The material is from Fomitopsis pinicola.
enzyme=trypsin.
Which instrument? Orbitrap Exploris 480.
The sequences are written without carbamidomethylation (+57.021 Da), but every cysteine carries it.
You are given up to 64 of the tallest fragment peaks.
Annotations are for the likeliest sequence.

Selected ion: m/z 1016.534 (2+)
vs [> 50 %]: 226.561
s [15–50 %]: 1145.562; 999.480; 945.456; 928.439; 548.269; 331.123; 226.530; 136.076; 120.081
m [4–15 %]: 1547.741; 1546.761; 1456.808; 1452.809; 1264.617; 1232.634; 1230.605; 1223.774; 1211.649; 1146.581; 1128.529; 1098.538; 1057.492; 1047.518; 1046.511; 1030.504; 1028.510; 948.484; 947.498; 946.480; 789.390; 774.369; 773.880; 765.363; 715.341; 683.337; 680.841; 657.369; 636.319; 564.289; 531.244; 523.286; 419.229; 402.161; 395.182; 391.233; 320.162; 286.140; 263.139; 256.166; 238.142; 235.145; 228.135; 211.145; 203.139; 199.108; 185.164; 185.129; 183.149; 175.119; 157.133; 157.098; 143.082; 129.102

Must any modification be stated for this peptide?
No modifications to list.

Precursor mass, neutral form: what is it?
A neutral mass of 2031.053 Da follows from (m/z − 1.00728) × 2.

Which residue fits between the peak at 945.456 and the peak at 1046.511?
Gap of 101.055 observed, consistent with residue mass 101.048 for threonine (T).

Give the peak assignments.
203.139 y2; 263.139 b2; 320.162 b3; 419.229 b4; 548.269 b5; 789.390 b8; 945.456 b10; 1046.511 b11; 1145.562 b12; 1232.634 b13; 1546.761 b17; 185.129 y2-H2O; 256.166 y3-H2O; 1028.510 b11-H2O; 235.145 a2; 391.233 a4; 286.140 internal GVE; 331.123 internal SGAD; 136.076 immonium Y; 1047.518 b11 isotope

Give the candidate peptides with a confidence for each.
YVGVEPGSGVTVSGADAVLAAL
P(correct): 0.99
Could also be: none found

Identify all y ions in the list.
y2.

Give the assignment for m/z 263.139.
It is b2 at m/z 263.139: the first 2 residues (YV), charge 1+.